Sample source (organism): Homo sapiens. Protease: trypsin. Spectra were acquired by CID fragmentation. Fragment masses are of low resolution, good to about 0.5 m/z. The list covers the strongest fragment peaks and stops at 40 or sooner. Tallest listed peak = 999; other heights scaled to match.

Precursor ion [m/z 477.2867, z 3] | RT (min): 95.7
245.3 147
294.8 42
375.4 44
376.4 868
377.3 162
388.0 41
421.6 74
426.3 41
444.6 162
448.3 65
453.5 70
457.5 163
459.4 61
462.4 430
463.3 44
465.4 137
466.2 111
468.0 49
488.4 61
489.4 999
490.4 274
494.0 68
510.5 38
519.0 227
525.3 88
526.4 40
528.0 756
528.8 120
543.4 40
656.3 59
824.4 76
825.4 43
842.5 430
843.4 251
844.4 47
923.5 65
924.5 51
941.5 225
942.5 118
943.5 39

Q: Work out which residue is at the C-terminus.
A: K, lysine.

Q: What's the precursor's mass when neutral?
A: 1428.838 Da; that is (m/z − 1.00728) times 3.

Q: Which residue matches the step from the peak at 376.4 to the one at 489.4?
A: The separation is 113.0, consistent with leucine or isoleucine (L/I) at residue mass 113.1.

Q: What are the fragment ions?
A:
- y1 +K(+229.16), 376.4
- y2 +I, 489.4
- y2^2, 245.3
- y3^2 +V, 294.8
- y5^2 +AD, 388.0
- y6^2 +L, 444.6
- y7^2 +V, 494.0
- b5, 543.4
- b6 +L, 656.3
- b8 +AD, 842.5
- b9 +V, 941.5
- b10^2 +I, 528.0
- b4-H2O, 426.3
- b5-H2O, 525.3
- b9-H2O, 923.5
- b9-H2O^2, 462.4
- b10-H2O^2, 519.0
- y1 13C, 377.3
- y2 13C, 490.4
- b5-H2O 13C, 526.4
- b8 13C, 843.4
- b9 13C, 942.5

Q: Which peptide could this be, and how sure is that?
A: EVNTVLADVIK(+229.16)
Probability correct: 99%
Close rivals: none